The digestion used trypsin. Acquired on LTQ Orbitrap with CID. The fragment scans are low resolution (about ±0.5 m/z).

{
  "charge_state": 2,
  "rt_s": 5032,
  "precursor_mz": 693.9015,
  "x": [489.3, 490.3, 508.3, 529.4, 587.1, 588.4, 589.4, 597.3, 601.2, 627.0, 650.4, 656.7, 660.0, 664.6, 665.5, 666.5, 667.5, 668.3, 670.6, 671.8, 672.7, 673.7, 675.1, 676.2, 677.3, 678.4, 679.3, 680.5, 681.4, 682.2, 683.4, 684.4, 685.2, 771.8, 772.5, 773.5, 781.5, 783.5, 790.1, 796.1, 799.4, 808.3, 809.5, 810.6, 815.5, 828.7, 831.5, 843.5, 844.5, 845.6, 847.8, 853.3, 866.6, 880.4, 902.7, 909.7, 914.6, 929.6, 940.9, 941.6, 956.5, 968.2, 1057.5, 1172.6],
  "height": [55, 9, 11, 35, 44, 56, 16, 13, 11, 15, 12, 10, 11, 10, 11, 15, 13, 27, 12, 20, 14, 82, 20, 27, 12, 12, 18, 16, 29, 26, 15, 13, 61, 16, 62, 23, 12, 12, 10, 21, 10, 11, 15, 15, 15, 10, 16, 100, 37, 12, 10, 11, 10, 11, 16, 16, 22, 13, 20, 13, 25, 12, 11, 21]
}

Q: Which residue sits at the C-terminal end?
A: Arginine, written R.

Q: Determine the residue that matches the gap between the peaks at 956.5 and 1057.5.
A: Observed difference: 101.0. Matching residue: threonine (T). Residue mass: 101.0.

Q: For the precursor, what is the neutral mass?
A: 1385.788 Da, i.e. (m/z − 1.00728) × 2.

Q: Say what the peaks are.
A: 489.3 -> y4; 588.4 -> y5 +V; 772.5 -> y7 +AI; 843.5 -> y8 +A; 956.5 -> y9 +L; 1057.5 -> y10 +T; 529.4 -> y10^2; 1172.6 -> y11 +D; 587.1 -> y11^2; 799.4 -> b8; 597.3 -> b6-H2O; 668.3 -> b7-H2O; 685.2 -> parent-H2O^2; 490.3 -> y4 iso1; 589.4 -> y5 iso1; 773.5 -> y7 iso1; 844.5 -> y8 iso1

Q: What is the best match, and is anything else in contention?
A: TLDTLAAIVGKER (prob. 99%)

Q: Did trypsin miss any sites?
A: The number of missed sites is 1: after K11.

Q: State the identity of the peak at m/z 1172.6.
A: At m/z 1172.6 the ion is y11, which denotes the last 11 residues (DTLAAIVGKER), charge 1+.

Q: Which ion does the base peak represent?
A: The ion at m/z 843.5 is y8, corresponding to the last 8 residues (AAIVGKER), charge 1+.